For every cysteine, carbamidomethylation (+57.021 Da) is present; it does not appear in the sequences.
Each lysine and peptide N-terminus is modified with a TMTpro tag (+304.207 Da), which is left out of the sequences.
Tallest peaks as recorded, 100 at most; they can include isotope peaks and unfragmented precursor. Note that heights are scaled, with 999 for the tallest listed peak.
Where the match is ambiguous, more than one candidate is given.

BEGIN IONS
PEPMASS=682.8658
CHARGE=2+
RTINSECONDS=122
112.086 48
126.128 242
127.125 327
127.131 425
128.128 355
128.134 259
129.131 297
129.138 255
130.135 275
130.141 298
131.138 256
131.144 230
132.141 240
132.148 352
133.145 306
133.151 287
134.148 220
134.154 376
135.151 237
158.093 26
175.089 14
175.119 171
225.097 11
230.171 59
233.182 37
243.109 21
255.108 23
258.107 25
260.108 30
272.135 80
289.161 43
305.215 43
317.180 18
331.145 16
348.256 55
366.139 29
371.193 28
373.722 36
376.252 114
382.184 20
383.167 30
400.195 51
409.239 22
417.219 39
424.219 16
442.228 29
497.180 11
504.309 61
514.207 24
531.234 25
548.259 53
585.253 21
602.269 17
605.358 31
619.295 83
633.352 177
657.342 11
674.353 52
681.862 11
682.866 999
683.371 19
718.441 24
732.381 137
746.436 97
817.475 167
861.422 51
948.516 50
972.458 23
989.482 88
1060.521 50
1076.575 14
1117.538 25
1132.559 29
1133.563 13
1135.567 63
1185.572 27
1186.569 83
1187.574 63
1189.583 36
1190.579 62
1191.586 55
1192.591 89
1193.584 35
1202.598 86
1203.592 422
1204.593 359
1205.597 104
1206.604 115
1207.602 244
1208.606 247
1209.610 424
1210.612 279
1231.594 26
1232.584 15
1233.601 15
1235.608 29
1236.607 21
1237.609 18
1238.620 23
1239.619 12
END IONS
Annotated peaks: 175.119 y1, 289.161 y2, 417.219 y3, 548.259 y4, 619.295 y5, 732.381 y6, 861.422 y7, 989.482 y8, 376.252 b1, 504.309 b2, 633.352 b3, 746.436 b4, 817.475 b5, 948.516 b6, 1076.575 b7, 158.093 y1-NH3, 272.135 y2-NH3, 400.195 y3-NH3, 531.234 y4-NH3, 602.269 y5-NH3, 972.458 y8-NH3, 348.256 a1, 605.358 a3, 718.441 a4, 674.353 prec-NH3++, 682.866 prec++, 331.145 int(AMQ), 371.193 int(QEI), 442.228 int(QEIA), 112.086 immonium R-NH3, 305.215 cleaved tag, 126.128 tag reporter, 127.125 tag reporter, 127.131 tag reporter, 128.128 tag reporter, 128.134 tag reporter, 129.131 tag reporter, 129.138 tag reporter, 130.135 tag reporter, 130.141 tag reporter, 131.138 tag reporter, 131.144 tag reporter, 132.141 tag reporter, 132.148 tag reporter, 133.145 tag reporter, 133.151 tag reporter, 134.148 tag reporter, 134.154 tag reporter, 135.151 tag reporter, 683.371 prec++ 13C
Suggested sequence: AQEIAMQNR
Chance of being right: 99%
Could also be: none
Chemical formula: C50[13C]7H98N16[15N]2O18S
Precursor error: -2.4 ppm
Backbone bonds with an ion: 8 of 8
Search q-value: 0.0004
From protein: Methylcrotonoyl-CoA carboxylase beta chain, mitochondrial (MCCC2, Q9HCC0)
Position in protein: 156-164
Species: Homo sapiens
Order not fixed by the main ion series: none

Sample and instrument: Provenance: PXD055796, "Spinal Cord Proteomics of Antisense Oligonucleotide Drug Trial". Source species: Homo sapiens. The sample: run type: fraction series; material: spinal cord tissue; extract: high-pH reversed-phase peptide fraction; fraction: 58. The protease here was trypsin. For these measurements the instrument was Orbitrap Astral and fragmentation was done by HCD.